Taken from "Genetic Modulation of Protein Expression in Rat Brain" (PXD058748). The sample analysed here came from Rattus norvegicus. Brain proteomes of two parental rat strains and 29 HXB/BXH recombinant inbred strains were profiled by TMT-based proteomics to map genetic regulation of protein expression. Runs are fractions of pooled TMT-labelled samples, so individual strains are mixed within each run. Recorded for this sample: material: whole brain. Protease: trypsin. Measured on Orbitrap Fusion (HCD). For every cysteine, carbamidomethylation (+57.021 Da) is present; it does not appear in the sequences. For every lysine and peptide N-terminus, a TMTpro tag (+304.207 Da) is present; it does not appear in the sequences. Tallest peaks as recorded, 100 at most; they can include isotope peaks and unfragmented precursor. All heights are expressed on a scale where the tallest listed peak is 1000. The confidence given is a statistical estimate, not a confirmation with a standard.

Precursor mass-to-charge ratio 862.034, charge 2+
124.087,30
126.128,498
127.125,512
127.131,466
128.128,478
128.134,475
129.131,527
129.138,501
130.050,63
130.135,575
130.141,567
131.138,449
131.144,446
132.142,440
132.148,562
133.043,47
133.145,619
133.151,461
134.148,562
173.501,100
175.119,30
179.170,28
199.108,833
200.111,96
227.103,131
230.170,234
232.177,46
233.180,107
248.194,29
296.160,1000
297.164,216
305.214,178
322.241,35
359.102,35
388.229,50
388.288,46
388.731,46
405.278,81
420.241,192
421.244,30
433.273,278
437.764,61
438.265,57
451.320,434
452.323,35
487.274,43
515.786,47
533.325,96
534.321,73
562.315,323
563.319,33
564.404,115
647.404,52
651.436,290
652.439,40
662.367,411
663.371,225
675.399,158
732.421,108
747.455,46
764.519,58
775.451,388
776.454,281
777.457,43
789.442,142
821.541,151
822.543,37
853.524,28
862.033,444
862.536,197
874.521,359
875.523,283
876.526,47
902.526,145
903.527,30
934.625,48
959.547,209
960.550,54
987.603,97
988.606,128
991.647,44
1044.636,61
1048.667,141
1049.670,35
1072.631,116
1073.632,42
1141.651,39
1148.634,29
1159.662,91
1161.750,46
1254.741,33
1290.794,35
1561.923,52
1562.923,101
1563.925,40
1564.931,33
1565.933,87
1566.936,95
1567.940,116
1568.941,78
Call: QELGGLGISIK
Estimated confidence: 99%
Mods: only the fixed ones
Calculated mass: 1722.0537 Da
Matched intensity: 65%
Cleavages seen: 10 of 10
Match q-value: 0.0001
Protein: Beta-1-syntrophin (Sntb1, A6HRH8)
Protein positions: 119-129
Observed mass: 1722.053 Da
Residues whose order the peaks leave open: none
Labelled peaks: 451.32 -> y1, 564.40 -> y2, 651.44 -> y3, 764.52 -> y4, 821.54 -> y5, 934.63 -> y6, 991.65 -> y7, 1048.67 -> y8, 1161.75 -> y9, 1290.79 -> y10, 433.27 -> b1, 562.32 -> b2, 675.40 -> b3, 732.42 -> b4, 789.44 -> b5, 902.53 -> b6, 959.55 -> b7, 1072.63 -> b8, 1159.66 -> b9, 1141.65 -> b9-H2O, 1254.74 -> b10-H2O, 405.28 -> a1, 534.32 -> a2, 647.40 -> a3, 1044.64 -> a8, 862.03 -> parent(2+), 305.21 -> whole tag, 126.13 -> tag reporter, 127.13 -> tag reporter, 127.13 -> tag reporter, 128.13 -> tag reporter, 128.13 -> tag reporter, 129.13 -> tag reporter, 129.14 -> tag reporter, 130.14 -> tag reporter, 130.14 -> tag reporter, 131.14 -> tag reporter, 131.14 -> tag reporter, 132.14 -> tag reporter, 132.15 -> tag reporter, 133.15 -> tag reporter, 133.15 -> tag reporter, 134.15 -> tag reporter, 452.32 -> y1 13C, 563.32 -> b2 13C, 652.44 -> y3 13C, 822.54 -> y5 13C, 862.54 -> parent(2+) 13C, 903.53 -> b6 13C, 960.55 -> b7 13C, 1049.67 -> y8 13C, 1073.63 -> b8 13C